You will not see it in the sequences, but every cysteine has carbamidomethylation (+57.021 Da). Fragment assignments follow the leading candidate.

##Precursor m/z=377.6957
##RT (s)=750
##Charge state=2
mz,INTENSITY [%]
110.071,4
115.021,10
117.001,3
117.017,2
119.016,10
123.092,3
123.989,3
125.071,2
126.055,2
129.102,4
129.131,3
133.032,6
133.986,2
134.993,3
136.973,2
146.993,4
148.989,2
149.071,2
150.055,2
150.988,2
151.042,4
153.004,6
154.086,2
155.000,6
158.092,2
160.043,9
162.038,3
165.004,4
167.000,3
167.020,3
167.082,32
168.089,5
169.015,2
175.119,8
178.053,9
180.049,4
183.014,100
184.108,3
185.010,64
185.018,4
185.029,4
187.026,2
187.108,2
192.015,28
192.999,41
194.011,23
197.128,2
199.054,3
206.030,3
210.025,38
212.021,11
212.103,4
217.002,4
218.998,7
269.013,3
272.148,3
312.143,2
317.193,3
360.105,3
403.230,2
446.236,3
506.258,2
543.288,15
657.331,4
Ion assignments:
* 158.09 = y1-NH3
* 175.12 = y1
* 184.11 = a2
* 212.10 = b2
* 272.15 = y5++
* 317.19 = y3
* 446.24 = y4
* 543.29 = y5
* 657.33 = y6
Putative peptide: PNPEAAR - 0.75

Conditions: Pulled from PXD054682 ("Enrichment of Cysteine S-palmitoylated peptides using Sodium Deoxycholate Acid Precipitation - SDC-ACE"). The study's record names Acyrthosiphon pisum and Mus musculus. The sample: material: tissue membrane protein fraction (pooled TMT mix of six tissues); tmt channels: kidney, heart, brain, liver, brown adipose tissue, white adipose tissue (2 replicates each), tissue mixture; extract: SDC-ACE enriched de-palmitoylated peptides; method: TMTpro labelling, high pH RP fractionation, Orbitrap Exploris 480, HCD; fraction: high pH fraction 01. The proteins underwent trypsin digestion. Peptides were fragmented with HCD.